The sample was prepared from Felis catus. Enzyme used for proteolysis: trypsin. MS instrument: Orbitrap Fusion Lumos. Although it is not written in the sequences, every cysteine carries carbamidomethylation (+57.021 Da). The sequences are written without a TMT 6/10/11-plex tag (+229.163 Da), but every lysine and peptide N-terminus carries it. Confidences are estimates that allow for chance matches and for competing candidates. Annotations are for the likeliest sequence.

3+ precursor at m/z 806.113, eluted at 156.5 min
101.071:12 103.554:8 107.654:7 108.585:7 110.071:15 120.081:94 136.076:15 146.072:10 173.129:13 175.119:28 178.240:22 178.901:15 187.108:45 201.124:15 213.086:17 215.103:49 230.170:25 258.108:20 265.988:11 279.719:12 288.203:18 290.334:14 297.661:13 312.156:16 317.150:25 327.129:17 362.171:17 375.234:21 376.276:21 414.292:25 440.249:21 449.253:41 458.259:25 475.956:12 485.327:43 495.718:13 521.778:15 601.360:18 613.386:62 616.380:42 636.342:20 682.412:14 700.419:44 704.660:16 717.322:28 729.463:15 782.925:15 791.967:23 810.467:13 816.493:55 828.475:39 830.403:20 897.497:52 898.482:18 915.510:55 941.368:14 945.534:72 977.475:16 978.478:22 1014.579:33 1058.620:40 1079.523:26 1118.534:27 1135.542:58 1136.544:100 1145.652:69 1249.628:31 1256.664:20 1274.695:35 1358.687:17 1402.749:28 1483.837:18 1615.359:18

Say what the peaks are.
y(1) +R: 175.119
y(2) +I: 288.203
y(3) +S: 375.234
y(5) +LQ: 616.380
y(6) +L: 729.463
y(7) +S: 816.493
y(8) +E: 945.534
y(9) +L: 1058.620
y(10) +S: 1145.652
y(11) +E: 1274.695
y(12) +Q: 1402.749
b(2) +AI: 414.292
b(3) +A: 485.327
b(4) +Q: 613.386
b(5) +S: 700.419
b(6) +Q: 828.475
b(7) +S: 915.510
b(8) +V: 1014.579
b(5)-H2O: 682.412
b(6)-H2O: 810.467
b(7)-H2O: 897.497
b(7)-NH3: 898.482
int SL-CO: 173.129
int SV: 187.108
int SL: 201.124
int QE: 258.108
imm Q: 101.071
whole tag: 230.170

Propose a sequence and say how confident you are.
1. AIAQSQSVQESLESLLQSIR (very strong)

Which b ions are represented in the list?
b2, b3, b4, b5, b6, b7 and b8.

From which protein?
Microtubule actin crosslinking factor 1 (MACF1, A0ABI8AGN4), residues 4134 to 4153.

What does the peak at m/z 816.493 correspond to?
m/z 816.493 is labelled y(7), which refers to the last 7 residues (SLLQSIR), charge 1+.